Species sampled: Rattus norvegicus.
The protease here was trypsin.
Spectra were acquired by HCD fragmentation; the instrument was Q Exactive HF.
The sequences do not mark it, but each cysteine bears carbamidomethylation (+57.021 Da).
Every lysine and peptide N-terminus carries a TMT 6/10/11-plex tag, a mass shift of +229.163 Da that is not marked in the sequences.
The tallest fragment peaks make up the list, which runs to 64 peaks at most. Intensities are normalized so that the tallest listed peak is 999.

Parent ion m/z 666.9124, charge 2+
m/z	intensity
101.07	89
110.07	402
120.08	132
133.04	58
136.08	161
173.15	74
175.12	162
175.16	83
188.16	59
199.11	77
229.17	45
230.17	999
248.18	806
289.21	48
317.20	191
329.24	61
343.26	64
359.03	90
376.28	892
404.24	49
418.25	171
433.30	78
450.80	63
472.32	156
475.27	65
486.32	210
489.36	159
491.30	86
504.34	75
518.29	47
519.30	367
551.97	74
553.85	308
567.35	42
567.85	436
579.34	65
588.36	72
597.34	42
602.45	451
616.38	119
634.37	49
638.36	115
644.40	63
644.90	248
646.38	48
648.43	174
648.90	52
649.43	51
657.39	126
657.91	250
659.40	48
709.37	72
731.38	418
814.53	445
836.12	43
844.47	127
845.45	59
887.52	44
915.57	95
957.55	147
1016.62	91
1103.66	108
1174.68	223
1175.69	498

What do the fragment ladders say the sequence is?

From precursor m/z 666.9124 and charge 2+, the neutral mass comes to 1331.810 Da.

y series from the C-terminal end, starting value H2O + H+ (19.018):
y1 376.28: +357.26 = K(+229.16)
y2 489.36: +113.08 = L/I
y3 602.45: +113.09 = L/I
y5 814.53: +212.08 = maybe D + P; order not shown
y6 915.57: +101.04 = T
y7 1016.62: +101.05 = T
Remainder from the last y ion to MH+: 316.20 = S with the terminal +229.16

b series, N-terminal residue first, counted from a proton (1.007):
b1 317.20: +316.19 = S with the terminal +229.16
b2 418.25: +101.05 = T
b3 519.30: +101.05 = T
b5 731.38: +212.08 = maybe D + P; order not shown
b6 844.47: +113.09 = L/I
b7 957.55: +113.08 = L/I
The last b ion falls 357.26 short of MH+ minus water, which corresponds to K(+229.16)

These steps get as far as STT[gap 212.08]LLK, leaving the gaps open. Read L as L or I.

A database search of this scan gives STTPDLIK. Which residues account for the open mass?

212.08 = PD (calculated 212.080)
The whole peptide comes to 1331.807 Da, against 1331.810 measured.

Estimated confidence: 0.99
Matched peaks:
230.17	whole tag
376.28	y1
602.45	y3
814.53	y5
731.38	b5
519.30	b3
657.91	p-H2O++
317.20	b1
418.25	b2
489.36	y2
957.55	b7
844.47	b6
915.57	y6
1016.62	y7
491.30	a3
289.21	a1